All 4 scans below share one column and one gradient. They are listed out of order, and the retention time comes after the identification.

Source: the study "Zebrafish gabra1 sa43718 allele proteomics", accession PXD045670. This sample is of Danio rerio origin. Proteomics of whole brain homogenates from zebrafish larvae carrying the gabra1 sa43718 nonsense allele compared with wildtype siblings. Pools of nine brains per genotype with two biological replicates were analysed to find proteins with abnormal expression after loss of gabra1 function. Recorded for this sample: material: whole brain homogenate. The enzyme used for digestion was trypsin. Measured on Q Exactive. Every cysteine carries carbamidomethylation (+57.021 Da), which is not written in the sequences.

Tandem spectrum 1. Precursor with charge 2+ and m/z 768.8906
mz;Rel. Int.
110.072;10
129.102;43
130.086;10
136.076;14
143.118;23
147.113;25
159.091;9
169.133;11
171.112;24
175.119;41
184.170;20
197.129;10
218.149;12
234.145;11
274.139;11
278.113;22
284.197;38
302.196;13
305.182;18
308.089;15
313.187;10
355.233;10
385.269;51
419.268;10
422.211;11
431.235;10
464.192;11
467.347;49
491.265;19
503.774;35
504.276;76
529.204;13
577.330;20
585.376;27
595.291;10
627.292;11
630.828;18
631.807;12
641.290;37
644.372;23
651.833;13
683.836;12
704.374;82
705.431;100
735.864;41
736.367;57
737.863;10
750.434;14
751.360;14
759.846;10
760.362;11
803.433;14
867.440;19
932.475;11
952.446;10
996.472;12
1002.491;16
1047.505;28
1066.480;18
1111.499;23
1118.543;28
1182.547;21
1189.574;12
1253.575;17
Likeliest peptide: GILAADESTGTM(+15.99)AKR
Est. probability: 99%
Peak labels: 175.12 [y1], 867.44 [y8], 996.47 [y9], 1111.50 [y10], 1182.55 [y11], 1253.58 [y12], 627.29 [y12^2], 683.84 [y13^2], 171.11 [b2], 284.20 [b3], 355.23 [b4], 803.43 [y8-64], 932.48 [y9-64], 1047.51 [y10-64], 1118.54 [y11-64], 1189.57 [y12-64], 595.29 [y12-64^2], 651.83 [y13-64^2], 143.12 [a2]
RT (min): 96.0

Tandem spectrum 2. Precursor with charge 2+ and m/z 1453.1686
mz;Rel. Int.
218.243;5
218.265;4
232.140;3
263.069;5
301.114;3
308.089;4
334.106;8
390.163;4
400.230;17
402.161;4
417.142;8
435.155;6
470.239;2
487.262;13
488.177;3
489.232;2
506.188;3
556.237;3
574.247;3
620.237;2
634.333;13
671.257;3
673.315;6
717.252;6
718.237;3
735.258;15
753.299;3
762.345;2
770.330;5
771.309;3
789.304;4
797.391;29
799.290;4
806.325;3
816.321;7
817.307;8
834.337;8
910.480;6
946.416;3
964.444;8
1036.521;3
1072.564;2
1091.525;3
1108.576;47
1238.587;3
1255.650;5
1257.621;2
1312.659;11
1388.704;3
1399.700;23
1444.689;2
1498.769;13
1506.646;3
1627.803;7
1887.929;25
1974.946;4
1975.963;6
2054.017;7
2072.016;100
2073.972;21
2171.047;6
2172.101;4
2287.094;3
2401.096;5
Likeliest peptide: M(+15.99)DATANDVPSPYEVSGFPTIYFSPAGR
Est. probability: 99%
Peak labels: 232.14 [y2], 400.23 [y4], 487.26 [y5], 634.33 [y6], 797.39 [y7], 910.48 [y8], 1108.58 [y10], 1255.65 [y11], 1312.66 [y12], 1399.70 [y13], 1498.77 [y14], 1627.80 [y15], 1887.93 [y17], 1974.95 [y18], 2072.02 [y19], 1036.52 [y19^2], 2171.05 [y20], 263.07 [b2], 334.11 [b3], 435.16 [b4], 506.19 [b5], 620.24 [b6], 735.26 [b7], 834.34 [b8], 1506.65 [b14], 470.24 [y5-17], 2054.02 [y19-18], 417.14 [b4-18], 488.18 [b5-18], 556.24 [b6-64], 717.25 [b7-18], 718.24 [b7-17], 770.33 [b8-64], 816.32 [b8-18], 817.31 [b8-17], 2401.10 [b22-18], 301.11 [int. AND], 390.16 [int. PYE], 402.16 [int. TAND], 489.23 [int. PYEV], 574.25 [int. PSPYE], 673.32 [int. PSPYEV], 1975.96 [y18 13C]
RT (min): 175.2

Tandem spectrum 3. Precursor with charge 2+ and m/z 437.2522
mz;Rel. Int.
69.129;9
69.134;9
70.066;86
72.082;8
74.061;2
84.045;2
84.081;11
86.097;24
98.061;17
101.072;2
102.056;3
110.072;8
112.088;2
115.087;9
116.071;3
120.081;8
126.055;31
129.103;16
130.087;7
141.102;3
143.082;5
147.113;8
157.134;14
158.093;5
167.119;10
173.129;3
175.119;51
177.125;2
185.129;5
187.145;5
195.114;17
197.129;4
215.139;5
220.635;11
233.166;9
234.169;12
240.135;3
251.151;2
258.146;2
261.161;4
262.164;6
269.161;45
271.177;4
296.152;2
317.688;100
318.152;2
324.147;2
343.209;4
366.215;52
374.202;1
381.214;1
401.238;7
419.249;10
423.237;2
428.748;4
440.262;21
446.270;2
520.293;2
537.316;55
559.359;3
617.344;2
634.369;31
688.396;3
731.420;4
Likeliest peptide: AAPPPPPAR
Est. probability: 99%
Peak labels: 175.12 [y1], 343.21 [y3], 440.26 [y4], 220.64 [y4^2], 537.32 [y5], 269.16 [y5^2], 634.37 [y6], 317.69 [y6^2], 731.42 [y7], 366.22 [y7^2], 143.08 [b2], 240.14 [b3], 158.09 [y1-17], 423.24 [y4-17], 520.29 [y5-17], 617.34 [y6-17], 115.09 [a2], 167.12 [int. PP-28], 195.11 [int. PP], 70.07 [imm. P], 112.09 [imm. R-17]
RT (min): 76.1

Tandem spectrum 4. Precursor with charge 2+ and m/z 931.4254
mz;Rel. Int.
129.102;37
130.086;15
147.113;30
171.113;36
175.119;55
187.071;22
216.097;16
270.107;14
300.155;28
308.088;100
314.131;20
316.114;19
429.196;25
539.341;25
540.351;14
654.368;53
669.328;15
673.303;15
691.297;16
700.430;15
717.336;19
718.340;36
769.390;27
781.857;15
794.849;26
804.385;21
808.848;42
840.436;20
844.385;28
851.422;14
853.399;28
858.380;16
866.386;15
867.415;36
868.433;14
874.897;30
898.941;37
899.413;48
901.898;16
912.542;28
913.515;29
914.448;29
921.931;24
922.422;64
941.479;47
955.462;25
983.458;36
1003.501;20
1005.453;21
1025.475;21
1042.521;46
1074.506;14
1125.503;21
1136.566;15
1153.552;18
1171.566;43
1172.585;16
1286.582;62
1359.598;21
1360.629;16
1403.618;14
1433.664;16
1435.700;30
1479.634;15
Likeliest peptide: LGEEFDETTADDRHVK
Est. probability: 90%
Peak labels: 147.11 [y1], 539.34 [y4], 654.37 [y5], 769.39 [y6], 840.44 [y7], 941.48 [y8], 1042.52 [y9], 1171.57 [y10], 1286.58 [y11], 1433.66 [y12], 717.34 [y12^2], 781.86 [y13^2], 874.90 [y15^2], 171.11 [b2], 300.16 [b3], 429.20 [b4], 691.30 [b6], 1479.63 [b13], 808.85 [b14^2], 858.38 [b15^2], 129.10 [y1-18], 130.09 [y1-17], 1153.55 [y10-18], 866.39 [y15-17^2], 922.42 [parent-18^2], 187.07 [int. GE], 316.11 [int. GEE]
RT (min): 109.9